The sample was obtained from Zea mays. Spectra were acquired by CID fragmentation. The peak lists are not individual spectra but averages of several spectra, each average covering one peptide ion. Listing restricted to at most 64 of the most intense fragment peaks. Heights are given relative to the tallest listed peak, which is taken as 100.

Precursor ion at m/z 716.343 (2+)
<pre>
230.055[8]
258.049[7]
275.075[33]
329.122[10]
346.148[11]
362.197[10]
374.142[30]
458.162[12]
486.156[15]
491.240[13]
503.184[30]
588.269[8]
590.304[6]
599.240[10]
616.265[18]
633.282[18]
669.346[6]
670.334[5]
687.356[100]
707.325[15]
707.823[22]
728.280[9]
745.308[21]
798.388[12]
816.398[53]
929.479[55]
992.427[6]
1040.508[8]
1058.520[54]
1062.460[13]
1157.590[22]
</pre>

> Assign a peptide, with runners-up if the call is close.
C[Carbamidomethyl]NVELEPVENTK
Match confidence: 99%

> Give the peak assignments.
258.05  b2-NH3
275.08  b2
346.15  a3
362.20  y3
374.14  b3
486.16  b4-NH3
491.24  y4
503.18  b4
588.27  a5
590.30  y5
599.24  b5-NH3
616.27  b5
669.35  y6-H2O
670.33  y6-NH3
687.36  y6
707.33  precursor-H2O^2
707.82  precursor-NH3^2
728.28  b6-NH3
745.31  b6
798.39  y7-H2O
816.40  y7
929.48  y8
1040.51  y9-H2O
1058.52  y9
1157.59  y10

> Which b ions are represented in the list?
b2, b3, b4, b5 and b6.

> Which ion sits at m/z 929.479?
m/z 929.479 = y8; the last 8 residues (LEPVENTK), charge 1+.